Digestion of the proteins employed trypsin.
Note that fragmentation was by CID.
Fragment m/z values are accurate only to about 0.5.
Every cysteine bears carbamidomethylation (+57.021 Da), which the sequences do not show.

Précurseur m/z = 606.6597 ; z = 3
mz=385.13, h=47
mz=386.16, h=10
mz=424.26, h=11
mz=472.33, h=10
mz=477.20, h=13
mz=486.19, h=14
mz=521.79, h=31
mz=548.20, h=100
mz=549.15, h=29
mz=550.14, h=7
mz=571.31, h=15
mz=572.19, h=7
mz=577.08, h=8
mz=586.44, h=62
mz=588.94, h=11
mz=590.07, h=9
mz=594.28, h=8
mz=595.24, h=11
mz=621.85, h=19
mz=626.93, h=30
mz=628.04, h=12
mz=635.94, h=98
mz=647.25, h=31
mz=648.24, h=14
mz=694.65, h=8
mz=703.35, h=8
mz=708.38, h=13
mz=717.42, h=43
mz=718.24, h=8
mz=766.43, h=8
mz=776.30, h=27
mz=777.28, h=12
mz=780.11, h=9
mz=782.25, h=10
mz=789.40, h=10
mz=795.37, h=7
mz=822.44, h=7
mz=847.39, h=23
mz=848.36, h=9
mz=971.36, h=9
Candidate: DKGIDVETIAEVYPIR
Assignment confidence: 99%
Runners-up: none in contention
Mods: none
Molecular formula: C81H132N20O27
Monoisotopic mass: 1816.9571 Da
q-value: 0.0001
Observed mass: 1816.957 Da
Peak labels:
385.13,y3
548.20,y4
647.25,y5
776.30,y6
847.39,y7
424.26,y7²⁺
703.35,y12²⁺
971.36,b9
486.19,b9²⁺
521.79,b10²⁺
586.44,b11²⁺
635.94,b12²⁺
717.42,b13²⁺
822.44,b15²⁺
477.20,b9-H2O²⁺
626.93,b12-H2O²⁺
708.38,b13-H2O²⁺
549.15,y4 isotope
648.24,y5 isotope
777.28,y6 isotope
848.36,y7 isotope